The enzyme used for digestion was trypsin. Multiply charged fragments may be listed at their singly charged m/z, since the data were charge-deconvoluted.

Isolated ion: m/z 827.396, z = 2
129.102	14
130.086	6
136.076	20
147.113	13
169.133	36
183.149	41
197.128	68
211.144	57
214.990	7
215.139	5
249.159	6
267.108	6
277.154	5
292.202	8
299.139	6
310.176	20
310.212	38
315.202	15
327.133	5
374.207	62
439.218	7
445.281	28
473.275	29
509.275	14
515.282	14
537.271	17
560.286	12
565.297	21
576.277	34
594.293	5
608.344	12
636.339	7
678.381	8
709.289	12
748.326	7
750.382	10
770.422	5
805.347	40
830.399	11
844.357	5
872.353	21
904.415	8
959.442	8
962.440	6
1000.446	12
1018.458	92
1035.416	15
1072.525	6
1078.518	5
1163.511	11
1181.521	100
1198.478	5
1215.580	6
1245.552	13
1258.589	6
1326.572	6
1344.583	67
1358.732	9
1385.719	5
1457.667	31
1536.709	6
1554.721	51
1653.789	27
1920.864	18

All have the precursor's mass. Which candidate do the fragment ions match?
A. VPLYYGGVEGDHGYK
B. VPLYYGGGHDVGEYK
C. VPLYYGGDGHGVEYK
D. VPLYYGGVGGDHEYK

Choice D, VPLYYGGVGGDHEYK.

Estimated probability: 99%
Matched peaks: y1-H2O at 129.102 | y1-NH3 at 130.086 | imm Y at 136.076 | y1 at 147.113 | a2 at 169.133 | int(PL-CO) at 183.149 | b2 at 197.128 | int(PL) at 211.144 | int(LY-CO) at 249.159 | int(HE) at 267.108 | int(LY) at 277.154 | b3-H2O at 292.202 | int(YY-CO) at 299.139 | y2 at 310.176 | b3 at 310.212 | int(YY) at 327.133 | int(PLY) at 374.207 | y3 at 439.218 | a4 at 445.281 | b4 at 473.275 | int(PLYY) at 537.271 | y4 at 576.277 | int(PLYYG) at 594.293 | a5 at 608.344 | b5 at 636.339 | y6 at 748.326 | b7 at 750.382 | y7 at 805.347 | y8 at 904.415 | y10-H2O at 1000.446 | y10 at 1018.458 | b11 at 1078.518 | y11-H2O at 1163.511 | y11 at 1181.521 | b12 at 1215.580 | y12-H2O at 1326.572 | y12 at 1344.583 | y13 at 1457.667 | y14-H2O at 1536.709 | y14 at 1554.721 | precursor at 1653.789